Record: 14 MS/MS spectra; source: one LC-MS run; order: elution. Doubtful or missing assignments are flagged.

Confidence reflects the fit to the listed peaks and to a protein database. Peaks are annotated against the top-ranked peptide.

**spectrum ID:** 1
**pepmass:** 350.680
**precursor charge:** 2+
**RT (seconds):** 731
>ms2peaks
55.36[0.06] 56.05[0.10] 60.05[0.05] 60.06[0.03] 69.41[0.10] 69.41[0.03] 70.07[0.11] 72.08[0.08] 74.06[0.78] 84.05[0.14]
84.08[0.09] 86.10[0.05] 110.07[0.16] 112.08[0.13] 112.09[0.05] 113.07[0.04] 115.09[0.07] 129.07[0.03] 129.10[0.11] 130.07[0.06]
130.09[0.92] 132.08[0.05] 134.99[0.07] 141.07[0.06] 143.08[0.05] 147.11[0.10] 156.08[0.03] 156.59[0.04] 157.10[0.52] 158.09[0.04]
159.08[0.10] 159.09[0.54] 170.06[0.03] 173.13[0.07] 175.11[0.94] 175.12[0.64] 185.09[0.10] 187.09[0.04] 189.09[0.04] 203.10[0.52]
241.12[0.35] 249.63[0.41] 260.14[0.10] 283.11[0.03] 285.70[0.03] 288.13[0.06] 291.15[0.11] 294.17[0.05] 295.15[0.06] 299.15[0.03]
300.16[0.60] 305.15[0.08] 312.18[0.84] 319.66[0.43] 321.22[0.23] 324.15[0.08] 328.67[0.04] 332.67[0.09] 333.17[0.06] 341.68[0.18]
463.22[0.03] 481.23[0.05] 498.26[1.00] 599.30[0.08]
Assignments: y3 +PPS = 300.16, y6 +TTP = 599.30, b2 +TT = 203.10, b5 +TPP = 498.26, b2-H2O = 185.09, a1 = 74.06, a2 = 175.11, parent-H2O++ = 341.68, imm. S = 60.05, imm. P = 70.07
Call: TTTPPPS
Confidence: favoured
Observed mass: 699.345 Da

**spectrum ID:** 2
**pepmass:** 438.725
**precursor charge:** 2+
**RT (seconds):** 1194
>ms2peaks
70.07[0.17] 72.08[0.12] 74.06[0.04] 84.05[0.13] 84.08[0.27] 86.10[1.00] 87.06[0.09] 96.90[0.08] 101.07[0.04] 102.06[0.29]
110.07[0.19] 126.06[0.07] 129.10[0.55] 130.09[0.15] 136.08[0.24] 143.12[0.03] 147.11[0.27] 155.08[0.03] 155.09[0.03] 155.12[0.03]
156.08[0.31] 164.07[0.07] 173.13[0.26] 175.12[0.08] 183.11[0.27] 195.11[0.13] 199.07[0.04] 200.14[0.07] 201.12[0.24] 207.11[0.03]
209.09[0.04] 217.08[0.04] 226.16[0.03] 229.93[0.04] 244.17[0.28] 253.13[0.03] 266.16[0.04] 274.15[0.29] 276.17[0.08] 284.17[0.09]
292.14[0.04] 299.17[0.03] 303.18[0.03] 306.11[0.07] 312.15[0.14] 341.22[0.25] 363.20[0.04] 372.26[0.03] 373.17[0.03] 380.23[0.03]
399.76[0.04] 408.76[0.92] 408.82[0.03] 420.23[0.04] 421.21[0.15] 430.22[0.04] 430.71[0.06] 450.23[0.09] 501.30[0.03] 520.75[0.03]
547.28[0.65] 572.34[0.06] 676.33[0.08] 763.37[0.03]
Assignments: y1 +R = 175.12, y2 +T = 276.17, y3 +S = 363.20, y4 +S = 450.23, y5 +P = 547.28, y5++ = 274.15, y6 +E = 676.33, y7 +S = 763.37, b2 +LS = 201.12, y7-H2O++ = 373.17, b2-H2O = 183.11, b3-H2O = 312.15, a2 = 173.13, imm. P = 70.07, imm. T = 74.06, imm. E-H2O = 84.05, imm. L/I = 86.10, imm. E = 102.06
Call: LSEPSSTR
Confidence: secure
Molecular formula: C35H61N11O15 | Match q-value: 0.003 | Protein: Carbamoyl-phosphate synthase [ammonia], mitochondrial (Cps1, Q8C196) | Species: Mus musculus | Observed mass: 875.435 Da | Cleavage: one end was not made by the enzyme

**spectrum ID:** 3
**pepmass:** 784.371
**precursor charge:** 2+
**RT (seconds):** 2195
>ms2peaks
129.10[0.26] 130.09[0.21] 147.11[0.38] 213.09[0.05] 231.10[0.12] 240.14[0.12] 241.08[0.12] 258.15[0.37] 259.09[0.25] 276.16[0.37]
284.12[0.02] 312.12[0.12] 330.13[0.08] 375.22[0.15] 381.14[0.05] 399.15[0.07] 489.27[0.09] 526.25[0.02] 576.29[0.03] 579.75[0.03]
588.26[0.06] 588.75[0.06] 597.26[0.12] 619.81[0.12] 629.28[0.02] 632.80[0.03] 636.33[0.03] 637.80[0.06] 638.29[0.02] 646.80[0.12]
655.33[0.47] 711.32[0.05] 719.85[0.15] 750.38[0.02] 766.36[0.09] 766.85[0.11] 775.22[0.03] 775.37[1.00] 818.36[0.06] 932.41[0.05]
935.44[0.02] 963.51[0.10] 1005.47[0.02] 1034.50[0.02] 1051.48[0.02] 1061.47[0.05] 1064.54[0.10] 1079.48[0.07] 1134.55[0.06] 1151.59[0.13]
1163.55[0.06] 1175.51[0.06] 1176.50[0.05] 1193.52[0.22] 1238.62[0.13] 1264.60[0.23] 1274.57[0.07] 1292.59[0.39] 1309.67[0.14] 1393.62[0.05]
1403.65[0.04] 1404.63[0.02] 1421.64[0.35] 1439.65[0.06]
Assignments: y1 +K = 147.11, y2 +E = 276.16, y3 +V = 375.22, y4 +N = 489.27, y5 +F = 636.33, y6 +N = 750.38, y8 +GR = 963.51, y9 +T = 1064.54, y10 +S = 1151.59, y10++ = 576.29, y11 +S = 1238.62, y11++ = 619.81, y12 +A = 1309.67, y12++ = 655.33, y13++ +E = 719.85, b2 +EE = 259.09, b3 +A = 330.13, b8 = 818.36, b9 +N = 932.41, b10 +F = 1079.48, b11 +N = 1193.52, b11++ = 597.26, b12 +V = 1292.59, b12++ = 646.80, b13 +E = 1421.64, b13++ = 711.32, y1-H2O = 129.10, y1-NH3 = 130.09, y2-H2O = 258.15, y10-NH3 = 1134.55, b2-H2O = 241.08, b3-H2O = 312.12, b4-H2O = 399.15, b10-H2O = 1061.47, b11-H2O = 1175.51, b11-NH3 = 1176.50, b11-H2O++ = 588.26, b11-NH3++ = 588.75, b12-H2O = 1274.57, b12-H2O++ = 637.80, b12-NH3++ = 638.29, a2 = 231.10, a10 = 1051.48, a12 = 1264.60, parent-H2O++ = 775.37
Call: EEASSTGRNFNVEK
Confidence: secure
Molecular formula: C64H102N20O26 | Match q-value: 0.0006 | Observed mass: 1566.727 Da | Cleavage: one end was not made by the enzyme

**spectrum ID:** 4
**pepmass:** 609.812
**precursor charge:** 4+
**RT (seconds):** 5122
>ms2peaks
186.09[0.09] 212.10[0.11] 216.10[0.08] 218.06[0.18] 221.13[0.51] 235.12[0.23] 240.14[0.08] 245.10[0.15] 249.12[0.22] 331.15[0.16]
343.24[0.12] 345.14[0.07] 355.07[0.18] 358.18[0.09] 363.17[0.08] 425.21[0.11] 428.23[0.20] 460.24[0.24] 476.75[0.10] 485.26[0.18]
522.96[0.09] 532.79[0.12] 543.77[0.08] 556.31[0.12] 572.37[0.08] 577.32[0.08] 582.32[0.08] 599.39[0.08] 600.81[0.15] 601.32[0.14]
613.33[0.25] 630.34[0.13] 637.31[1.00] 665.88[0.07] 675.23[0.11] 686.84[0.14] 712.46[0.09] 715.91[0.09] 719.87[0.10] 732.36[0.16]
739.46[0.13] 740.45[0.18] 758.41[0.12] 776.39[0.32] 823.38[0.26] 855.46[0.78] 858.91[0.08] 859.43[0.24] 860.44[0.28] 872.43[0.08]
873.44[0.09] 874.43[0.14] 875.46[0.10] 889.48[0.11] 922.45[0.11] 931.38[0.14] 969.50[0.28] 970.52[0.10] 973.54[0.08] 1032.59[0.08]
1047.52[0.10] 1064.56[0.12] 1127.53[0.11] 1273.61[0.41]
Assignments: y3 +PVK = 343.24, y5 +KQ = 599.39, y8 +DW(diox)D = 1047.52, y10 +PE = 1273.61, y10++ = 637.31, y10+++ = 425.21, y11++ +V = 686.84, y14++ +SQE = 858.91, y18+++ = 732.36, b9 = 1064.56, b9++ = 532.79, b10++ +V = 582.32, b5-NH3 = 572.37, SQE internal = 345.14, PEDW(diox)D internal = 675.23
Call: IKPHLMSQEVPEDW(diox)DKQPVK
Confidence: uncertain
Observed mass: 2435.219 Da

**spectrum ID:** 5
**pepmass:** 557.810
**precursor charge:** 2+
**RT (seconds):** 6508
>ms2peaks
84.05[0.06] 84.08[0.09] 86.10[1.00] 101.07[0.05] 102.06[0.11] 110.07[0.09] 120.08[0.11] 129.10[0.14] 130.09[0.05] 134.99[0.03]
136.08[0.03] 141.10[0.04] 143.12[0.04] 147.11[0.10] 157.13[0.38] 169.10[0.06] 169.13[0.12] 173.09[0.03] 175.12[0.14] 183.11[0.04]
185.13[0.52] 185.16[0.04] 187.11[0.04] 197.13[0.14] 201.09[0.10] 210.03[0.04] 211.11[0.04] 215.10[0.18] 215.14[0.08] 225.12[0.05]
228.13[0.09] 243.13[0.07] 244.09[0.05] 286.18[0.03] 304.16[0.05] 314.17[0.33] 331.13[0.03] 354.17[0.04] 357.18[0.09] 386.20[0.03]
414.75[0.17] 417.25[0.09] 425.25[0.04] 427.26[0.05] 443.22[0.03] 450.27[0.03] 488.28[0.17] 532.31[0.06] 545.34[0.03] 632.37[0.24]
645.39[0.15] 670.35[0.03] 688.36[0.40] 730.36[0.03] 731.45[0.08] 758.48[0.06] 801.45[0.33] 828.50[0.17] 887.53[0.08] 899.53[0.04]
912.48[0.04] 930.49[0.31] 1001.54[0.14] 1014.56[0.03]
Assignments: y1 +R = 175.12, y2 +Q(deam) = 304.16, y3 +L = 417.25, y4 +A = 488.28, y6 +EA = 688.36, y7 +L = 801.45, y8 +E = 930.49, b2 +LA = 185.13, b3 +E = 314.17, b4 +L = 427.26, y6-H2O = 670.35, y8-H2O = 912.48, a2 = 157.13, a3 = 286.18, AE-CO internal = 173.09, AE internal = 201.09, EL-CO internal = 215.14, EL-H2O internal = 225.12, EL internal = 243.13, AELE internal = 443.22, imm. E-H2O = 84.05, imm. L/I = 86.10, imm. E = 102.06
Call: LAELEAALQ(deam)R
Confidence: secure
Molecular formula: C48H83N13O17 | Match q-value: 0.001 | Protein: Keratin, type II cytoskeletal 8 (Krt8, P11679) | Species: Mus musculus | Observed mass: 1113.605 Da

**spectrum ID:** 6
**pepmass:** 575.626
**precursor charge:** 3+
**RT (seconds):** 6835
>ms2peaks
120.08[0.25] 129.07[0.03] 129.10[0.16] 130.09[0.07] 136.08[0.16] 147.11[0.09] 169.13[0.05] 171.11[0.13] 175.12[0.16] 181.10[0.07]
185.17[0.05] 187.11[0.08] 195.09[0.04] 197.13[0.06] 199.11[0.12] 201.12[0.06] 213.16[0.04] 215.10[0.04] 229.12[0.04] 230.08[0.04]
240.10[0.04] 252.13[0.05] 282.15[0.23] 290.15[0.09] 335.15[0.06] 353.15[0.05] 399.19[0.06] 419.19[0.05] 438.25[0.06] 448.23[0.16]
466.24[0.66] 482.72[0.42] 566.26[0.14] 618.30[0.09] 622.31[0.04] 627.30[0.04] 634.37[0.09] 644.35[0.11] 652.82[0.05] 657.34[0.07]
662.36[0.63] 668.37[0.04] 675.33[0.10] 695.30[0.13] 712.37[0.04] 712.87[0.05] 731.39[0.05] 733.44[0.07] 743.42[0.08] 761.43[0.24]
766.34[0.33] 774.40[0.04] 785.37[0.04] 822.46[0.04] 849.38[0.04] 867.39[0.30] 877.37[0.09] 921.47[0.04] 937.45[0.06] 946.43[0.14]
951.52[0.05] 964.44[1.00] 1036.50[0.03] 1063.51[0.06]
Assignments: y1 +R = 175.12, y2 +D = 290.15, y3 +Q(deam) = 419.19, y4 +F = 566.26, y5 +E = 695.30, y6 +A = 766.34, y7 +T = 867.39, y8 +P = 964.44, y8++ = 482.72, y9 +V = 1063.51, b2 +HG = 195.09, b4 +GT = 353.15, b5 +I = 466.24, b6++ +P = 282.15, b7 +V = 662.36, b8 +V = 761.43, y7-H2O = 849.38, y8-H2O = 946.43, b4-H2O = 335.15, b5-H2O = 448.23, b7-H2O = 644.35, b8-H2O = 743.42, a5 = 438.25, a7 = 634.37, PV-CO internal = 169.13, PT-CO internal = 171.11, PT-H2O internal = 181.10, PV internal = 197.13, PT internal = 199.11, PTAE internal = 399.19, imm. F = 120.08
Call: HGGTIPVVPTAEFQ(deam)DR
Confidence: secure
Molecular formula: C76H117N21O25 | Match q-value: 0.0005 | Protein: Glutamate dehydrogenase 1, mitochondrial (Glud1, P26443) | Species: Mus musculus | Observed mass: 1723.856 Da

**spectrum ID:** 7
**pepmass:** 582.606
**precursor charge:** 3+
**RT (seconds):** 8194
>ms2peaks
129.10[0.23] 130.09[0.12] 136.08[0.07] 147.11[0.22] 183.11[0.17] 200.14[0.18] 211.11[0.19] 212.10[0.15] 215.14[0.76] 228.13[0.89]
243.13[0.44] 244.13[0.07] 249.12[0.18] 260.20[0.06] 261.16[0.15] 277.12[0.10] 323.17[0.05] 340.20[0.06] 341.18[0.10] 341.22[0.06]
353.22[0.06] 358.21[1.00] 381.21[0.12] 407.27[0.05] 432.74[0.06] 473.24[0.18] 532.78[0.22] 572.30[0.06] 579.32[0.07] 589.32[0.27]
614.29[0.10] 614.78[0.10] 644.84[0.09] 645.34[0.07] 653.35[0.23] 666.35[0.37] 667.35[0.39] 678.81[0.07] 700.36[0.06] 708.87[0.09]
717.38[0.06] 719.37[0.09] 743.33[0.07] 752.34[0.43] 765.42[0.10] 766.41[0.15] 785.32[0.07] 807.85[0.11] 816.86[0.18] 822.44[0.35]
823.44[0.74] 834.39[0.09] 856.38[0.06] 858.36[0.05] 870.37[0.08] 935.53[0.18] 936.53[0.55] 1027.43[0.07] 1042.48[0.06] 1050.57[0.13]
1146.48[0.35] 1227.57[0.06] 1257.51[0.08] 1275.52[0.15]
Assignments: y1 +K = 147.11, y2 +N = 261.16, y3 +P = 358.21, y4 +D = 473.24, y5 +V = 572.30, y6 +F = 719.37, y7 +D(na) = 856.38, y9 +SV = 1042.48, y11 +GQ = 1227.57, y11++ = 614.29, y12++ +E = 678.81, y13++ +F = 752.34, y14++ +E = 816.86, b2 +IE = 243.13, b9 = 1027.43, y1-H2O = 129.10, y1-NH3 = 130.09, y3-H2O = 340.20, y3-NH3 = 341.18, y13-H2O++ = 743.33, y14-H2O++ = 807.85, a2 = 215.14, y11++ isotope = 614.78
Call: IEFEGQSVDFVDPNK plus a sodium ion in place of a proton (+21.982 Da), site not determined
Confidence: probable
Protein: Carbamoyl-phosphate synthase [ammonia], mitochondrial (Cps1, Q8C196) | Species: Mus musculus | Observed mass: 1744.796 Da

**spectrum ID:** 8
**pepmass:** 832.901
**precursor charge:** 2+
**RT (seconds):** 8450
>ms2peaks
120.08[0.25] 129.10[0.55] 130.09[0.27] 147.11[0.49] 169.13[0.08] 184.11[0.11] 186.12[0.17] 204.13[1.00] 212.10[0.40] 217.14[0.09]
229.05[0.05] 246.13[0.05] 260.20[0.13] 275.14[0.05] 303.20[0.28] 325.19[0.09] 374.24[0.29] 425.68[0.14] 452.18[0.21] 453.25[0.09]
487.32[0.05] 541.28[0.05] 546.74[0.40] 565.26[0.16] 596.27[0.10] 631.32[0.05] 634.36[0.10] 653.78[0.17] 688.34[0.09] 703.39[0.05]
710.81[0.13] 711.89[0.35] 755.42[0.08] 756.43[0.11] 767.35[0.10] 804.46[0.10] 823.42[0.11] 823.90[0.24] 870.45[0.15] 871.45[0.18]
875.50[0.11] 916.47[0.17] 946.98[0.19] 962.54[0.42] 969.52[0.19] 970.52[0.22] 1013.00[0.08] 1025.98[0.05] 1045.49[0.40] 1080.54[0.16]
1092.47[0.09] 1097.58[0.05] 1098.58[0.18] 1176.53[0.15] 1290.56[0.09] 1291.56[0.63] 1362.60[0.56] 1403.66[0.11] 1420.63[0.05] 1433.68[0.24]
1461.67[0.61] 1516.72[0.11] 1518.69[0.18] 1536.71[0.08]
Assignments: y1 +K = 147.11, y2 +G = 204.13, y3 +V = 303.20, y4 +A = 374.24, y12++ = 631.32, b2 +(fo)-FV = 275.14, b6 = 688.34, b9 +EVE = 1045.49, b10 +M = 1176.53, b11 +D = 1291.56, b12 +A = 1362.60, b13 +V = 1461.67, b14 +G = 1518.69, y1-H2O = 129.10, y1-NH3 = 130.09, y2-H2O = 186.12, a13 = 1433.68, parent-H2O++ = 823.90, imm. F = 120.08
Call: (fo)-FVEGAREVEMDAVGK
Confidence: favoured
Observed mass: 1663.787 Da

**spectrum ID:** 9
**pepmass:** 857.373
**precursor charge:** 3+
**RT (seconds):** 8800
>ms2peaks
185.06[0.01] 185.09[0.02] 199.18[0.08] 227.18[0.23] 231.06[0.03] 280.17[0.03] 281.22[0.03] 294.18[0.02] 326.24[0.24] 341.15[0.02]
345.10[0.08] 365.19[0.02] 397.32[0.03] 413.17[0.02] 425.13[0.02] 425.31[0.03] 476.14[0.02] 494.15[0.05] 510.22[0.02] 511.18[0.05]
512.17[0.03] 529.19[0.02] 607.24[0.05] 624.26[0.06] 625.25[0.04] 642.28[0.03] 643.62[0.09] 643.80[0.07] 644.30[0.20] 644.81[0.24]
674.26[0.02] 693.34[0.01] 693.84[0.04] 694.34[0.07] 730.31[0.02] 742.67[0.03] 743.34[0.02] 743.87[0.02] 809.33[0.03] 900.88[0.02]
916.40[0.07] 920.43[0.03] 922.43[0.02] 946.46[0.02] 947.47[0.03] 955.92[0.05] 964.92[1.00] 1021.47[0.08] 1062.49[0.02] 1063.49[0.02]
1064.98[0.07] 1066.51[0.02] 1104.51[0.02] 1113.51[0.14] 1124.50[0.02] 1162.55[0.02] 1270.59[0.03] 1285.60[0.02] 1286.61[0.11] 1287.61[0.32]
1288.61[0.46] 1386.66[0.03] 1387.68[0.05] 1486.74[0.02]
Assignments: y2 +FK = 294.18, y15++ = 916.40, y17++ +LP = 1021.47, y18++ +S = 1064.98, y19++ +P = 1113.51, y19+++ = 742.67, b2 +DD = 231.06, b3 +N = 345.10, b5 +PS = 529.19, b6 +L = 642.28, b17++ = 964.92, y19-H2O++ = 1104.51, b4-NH3 = 425.13, b5-H2O = 511.18, b5-NH3 = 512.17, b6-H2O = 624.26, b6-NH3 = 625.25, b17-H2O++ = 955.92
Call: DDNPSLPPFERPEAEAM(diox)C(cam)TSFK
Confidence: outside chance
Observed mass: 2569.097 Da

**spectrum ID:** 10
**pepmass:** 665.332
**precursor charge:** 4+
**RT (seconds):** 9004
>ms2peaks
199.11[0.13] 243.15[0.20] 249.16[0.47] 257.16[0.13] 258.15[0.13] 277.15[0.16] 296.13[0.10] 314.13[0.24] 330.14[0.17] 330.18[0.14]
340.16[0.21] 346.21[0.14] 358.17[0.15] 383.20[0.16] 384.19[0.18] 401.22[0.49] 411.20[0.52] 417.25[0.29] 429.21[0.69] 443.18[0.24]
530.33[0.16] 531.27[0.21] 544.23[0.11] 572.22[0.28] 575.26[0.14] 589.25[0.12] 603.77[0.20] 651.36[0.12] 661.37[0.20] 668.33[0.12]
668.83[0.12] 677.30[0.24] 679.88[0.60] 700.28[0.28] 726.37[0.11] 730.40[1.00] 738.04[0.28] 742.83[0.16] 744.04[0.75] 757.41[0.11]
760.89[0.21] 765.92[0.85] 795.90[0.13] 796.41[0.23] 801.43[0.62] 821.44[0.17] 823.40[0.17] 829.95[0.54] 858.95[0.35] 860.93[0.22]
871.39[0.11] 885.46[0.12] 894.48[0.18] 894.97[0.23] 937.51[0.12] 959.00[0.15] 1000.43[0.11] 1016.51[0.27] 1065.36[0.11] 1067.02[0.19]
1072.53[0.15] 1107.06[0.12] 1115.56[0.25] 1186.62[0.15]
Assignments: y3 +AQK = 346.21, y4 +A = 417.25, y5 +I = 530.33, y6 +M = 661.37, y11++ = 651.36, y12++ +G = 679.88, y13++ +T = 730.40, y14++ +A = 765.92, y15++ +Q = 829.95, y16++ +E = 894.48, y17++ +E = 959.00, y18++ +D = 1016.51, y19++ +T = 1067.02, y20++ +P = 1115.56, y20+++ = 744.04, b5 = 330.14, b6 +V = 429.21, b10 = 871.39, b11 +E = 1000.43, y2-H2O = 257.16, y2-NH3 = 258.15, y14-NH3++ = 757.41, y15-NH3++ = 821.44, y16-H2O++ = 885.46, y20-NH3++ = 1107.06, b6-H2O = 411.20, a6 = 401.22, PT internal = 199.11, PTD-H2O internal = 296.13, PTD internal = 314.13, QATG internal = 358.17, PTDE internal = 443.18, PTDEE internal = 572.22, PTDEEQ internal = 700.28
Call: ASGGGVPTDEEQATGLEREIMIAAQK
Confidence: secure
Molecular formula: C110H184N32O42S | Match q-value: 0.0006 | Observed mass: 2657.299 Da | Cleavage: one end was not made by the enzyme

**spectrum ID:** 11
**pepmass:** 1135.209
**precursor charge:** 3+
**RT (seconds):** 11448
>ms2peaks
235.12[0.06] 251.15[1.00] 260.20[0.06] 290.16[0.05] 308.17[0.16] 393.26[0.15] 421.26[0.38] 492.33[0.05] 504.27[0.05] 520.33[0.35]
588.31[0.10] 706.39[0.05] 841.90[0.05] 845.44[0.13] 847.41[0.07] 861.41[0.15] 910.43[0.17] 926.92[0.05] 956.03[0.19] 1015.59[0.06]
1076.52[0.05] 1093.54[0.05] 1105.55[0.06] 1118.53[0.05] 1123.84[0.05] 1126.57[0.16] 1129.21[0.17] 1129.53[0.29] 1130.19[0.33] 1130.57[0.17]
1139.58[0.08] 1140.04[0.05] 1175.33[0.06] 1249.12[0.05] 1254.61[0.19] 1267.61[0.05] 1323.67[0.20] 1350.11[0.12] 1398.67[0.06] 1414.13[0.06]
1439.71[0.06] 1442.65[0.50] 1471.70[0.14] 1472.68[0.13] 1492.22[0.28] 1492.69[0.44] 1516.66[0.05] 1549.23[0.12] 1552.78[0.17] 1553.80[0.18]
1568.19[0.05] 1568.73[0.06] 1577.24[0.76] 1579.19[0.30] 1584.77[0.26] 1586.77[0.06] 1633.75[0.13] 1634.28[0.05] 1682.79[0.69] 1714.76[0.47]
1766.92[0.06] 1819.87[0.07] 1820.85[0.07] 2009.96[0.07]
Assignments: no assignments
Call: unidentified
Observed mass: 3402.605 Da

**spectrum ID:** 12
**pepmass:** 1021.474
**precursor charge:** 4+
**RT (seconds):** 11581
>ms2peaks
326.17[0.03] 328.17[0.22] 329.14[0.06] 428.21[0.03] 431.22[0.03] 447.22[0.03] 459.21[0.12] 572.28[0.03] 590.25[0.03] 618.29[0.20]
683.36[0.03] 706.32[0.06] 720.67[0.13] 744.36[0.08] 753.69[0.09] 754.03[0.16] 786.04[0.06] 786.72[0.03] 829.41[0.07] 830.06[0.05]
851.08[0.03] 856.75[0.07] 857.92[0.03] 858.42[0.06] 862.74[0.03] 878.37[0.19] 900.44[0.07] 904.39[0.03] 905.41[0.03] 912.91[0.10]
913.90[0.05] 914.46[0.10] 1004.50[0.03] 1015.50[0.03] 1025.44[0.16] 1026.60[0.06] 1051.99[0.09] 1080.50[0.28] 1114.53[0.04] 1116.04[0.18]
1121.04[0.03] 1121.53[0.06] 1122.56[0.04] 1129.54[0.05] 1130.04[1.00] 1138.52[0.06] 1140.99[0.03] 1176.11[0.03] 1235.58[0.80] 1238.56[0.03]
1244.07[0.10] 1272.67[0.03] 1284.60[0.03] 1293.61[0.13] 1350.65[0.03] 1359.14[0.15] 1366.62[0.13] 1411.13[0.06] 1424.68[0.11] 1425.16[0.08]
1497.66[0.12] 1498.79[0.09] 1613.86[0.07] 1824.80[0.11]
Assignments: y4 = 447.22, y6 +QM = 706.32, y8 +GD = 878.37, y9 +F = 1025.44, y10 +L = 1138.52, y11 +P = 1235.58, y11++ = 618.29, y12 +M = 1366.62, y13 +M = 1497.66, y16++ +PMV = 912.91, b13++ = 683.36, b15++ +YE = 829.41, b16++ +G = 857.92, b16+++ = 572.28, b17++ +I = 914.46, b19++ +C(cam)N(deam) = 1051.99, b20++ +G = 1080.50, b20+++ = 720.67, b21++ +V = 1130.04, b21+++ = 753.69, b22+++ +P = 786.04, b23++ +M = 1244.07, b24++ +V = 1293.61, b24+++ = 862.74, b25++ +M = 1359.14, y16-NH3++ = 904.39, b21-H2O++ = 1121.04, b21-NH3++ = 1121.53, b24-H2O++ = 1284.60, VPM internal = 328.17, PMVM internal = 459.21, PMVMM internal = 590.25, b21+++ isotope = 754.03
Call: TRAFITHSGSHGIYEGIC(cam)N(deam)GVPMVMMPLFGDQMDNAK
Confidence: probable
Molecular formula: C176H272N48O54S5 | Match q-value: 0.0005 | Observed mass: 4081.867 Da

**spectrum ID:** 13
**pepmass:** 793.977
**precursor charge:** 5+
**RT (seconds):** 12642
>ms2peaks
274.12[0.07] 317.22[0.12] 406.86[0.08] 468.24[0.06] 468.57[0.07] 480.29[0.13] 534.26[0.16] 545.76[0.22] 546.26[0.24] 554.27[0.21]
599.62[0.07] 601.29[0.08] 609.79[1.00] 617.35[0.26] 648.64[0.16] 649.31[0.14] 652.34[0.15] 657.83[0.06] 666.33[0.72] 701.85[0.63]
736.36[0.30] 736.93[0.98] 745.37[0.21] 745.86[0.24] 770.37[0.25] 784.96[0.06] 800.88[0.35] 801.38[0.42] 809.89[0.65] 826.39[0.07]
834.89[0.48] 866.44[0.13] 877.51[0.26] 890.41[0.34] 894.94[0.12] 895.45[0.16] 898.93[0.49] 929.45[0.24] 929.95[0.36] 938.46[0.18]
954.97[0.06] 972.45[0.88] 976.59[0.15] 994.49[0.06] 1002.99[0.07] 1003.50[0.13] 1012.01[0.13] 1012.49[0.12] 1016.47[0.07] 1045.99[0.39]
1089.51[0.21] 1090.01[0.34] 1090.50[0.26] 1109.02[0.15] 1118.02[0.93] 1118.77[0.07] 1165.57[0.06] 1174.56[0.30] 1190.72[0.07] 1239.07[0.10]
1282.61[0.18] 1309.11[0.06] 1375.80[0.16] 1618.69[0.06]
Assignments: y3 +LGK = 317.22, y4 +Y = 480.29, y5 +H = 617.35, y12++ = 770.37, y13++ +E = 834.89, y14++ +Q = 898.93, y14+++ = 599.62, y15++ +F = 972.45, y15+++ = 648.64, y16++ +F = 1045.99, y17++ +S = 1089.51, y18++ +G = 1118.02, y19++ +L = 1174.56, y20++ +E = 1239.07, y20+++ = 826.39, y21++ +S = 1282.61, b10 = 1090.50, b10++ = 545.76, b11++ +Q = 609.79, b11+++ = 406.86, b12++ +L = 666.33, b13++ +A = 701.85, b13+++ = 468.24, b14++ +S = 745.37, b15++ +E = 809.89, b16++ +L = 866.44, b17++ +G = 894.94, b18++ +S = 938.46, b19++ +F = 1012.01, y14-NH3++ = 890.41, y18-H2O++ = 1109.02, y19-H2O++ = 1165.57, y22-H2O++ = 1309.11, b11-NH3++ = 601.29, b12-NH3++ = 657.83, b14-H2O++ = 736.36, b15-H2O++ = 800.88, b15-NH3++ = 801.38, b18-H2O++ = 929.45, b18-NH3++ = 929.95, b19-H2O++ = 1002.99, b13+++ isotope = 468.57, b10++ isotope = 546.26, y17++ isotope = 1090.01
Call: PFGHDHLSAQQLASELGSFFQEEEMYRVDHYLGK
Confidence: probable
Molecular formula: C178H257N47O55S | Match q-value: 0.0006 | Protein: GDH/6PGL endoplasmic bifunctional protein (H6pd, Q8CFX1) | Species: Mus musculus | Observed mass: 3964.849 Da

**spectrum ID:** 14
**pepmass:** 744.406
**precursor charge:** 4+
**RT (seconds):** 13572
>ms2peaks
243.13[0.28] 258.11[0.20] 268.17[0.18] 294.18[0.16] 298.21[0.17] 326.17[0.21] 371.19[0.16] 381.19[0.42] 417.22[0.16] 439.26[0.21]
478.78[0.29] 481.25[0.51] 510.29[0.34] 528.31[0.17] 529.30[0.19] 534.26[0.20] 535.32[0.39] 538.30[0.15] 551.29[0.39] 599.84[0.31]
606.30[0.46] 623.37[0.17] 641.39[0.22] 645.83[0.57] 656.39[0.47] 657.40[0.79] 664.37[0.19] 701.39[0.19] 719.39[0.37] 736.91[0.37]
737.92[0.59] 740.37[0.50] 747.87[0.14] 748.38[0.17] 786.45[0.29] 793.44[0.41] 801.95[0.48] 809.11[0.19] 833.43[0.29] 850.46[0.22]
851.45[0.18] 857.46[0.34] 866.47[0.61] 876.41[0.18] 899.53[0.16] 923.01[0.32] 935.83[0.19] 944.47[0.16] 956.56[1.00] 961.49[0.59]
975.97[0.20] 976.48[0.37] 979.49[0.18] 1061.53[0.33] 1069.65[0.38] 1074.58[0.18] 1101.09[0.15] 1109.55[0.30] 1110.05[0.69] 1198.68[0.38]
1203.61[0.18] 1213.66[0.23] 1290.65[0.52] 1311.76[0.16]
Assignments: y2 +FK = 294.18, y5 +LQE = 664.37, y6 +W = 850.46, y7 +E = 979.49, y16++ = 975.97, y19++ +PGL = 1109.55, b5 = 528.31, b6 +L = 641.39, y4-NH3 = 534.26, y6-NH3 = 833.43, y6-NH3++ = 417.22, y7-H2O = 961.49, y7-H2O++ = 481.25, b3-H2O = 326.17, b4-H2O = 439.26, b5-H2O = 510.29, b6-H2O = 623.37, LPG internal = 268.17, LLA internal = 298.21, LQE internal = 371.19, y16++ isotope = 976.48, y19++ isotope = 1110.05
Call: ETLLALLPGLSISAHQNYAEWLQEFK via the M+3 peak
Confidence: uncertain
Not ruled out: ETLLALLPGLSISAHQN(deam)YAEWLQEFK via the M+2 peak, outside chance; ETLLALLPGLSISAHQ(deam)NYAEWLQEFK via the M+2 peak, outside chance
A deamidated peptide is hard to tell from a heavier isotope of the unmodified one.
Protein: Ribosome-binding protein 1 (Rrbp1, Q99PL5) | Species: Mus musculus | Observed mass: 2973.595 Da (M+3 peak)

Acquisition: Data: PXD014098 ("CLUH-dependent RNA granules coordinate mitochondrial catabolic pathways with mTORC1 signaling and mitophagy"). The analysed material came from Mus musculus. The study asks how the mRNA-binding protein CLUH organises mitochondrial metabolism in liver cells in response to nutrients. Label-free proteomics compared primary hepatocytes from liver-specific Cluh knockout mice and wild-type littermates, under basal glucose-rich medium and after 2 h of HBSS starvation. Proteins extracted in 4% SDS, acetone precipitated, reduced/alkylated, LysC/trypsin digested, SDB-RPS StageTip desalted; Easy nLC 1000 with 50 cm C18 column, 240 min gradient, Q Exactive Plus DDA top10 HCD; MaxQuant LFQ. Proteolysis was carried out with trypsin. The spectra were recorded with HCD fragmentation.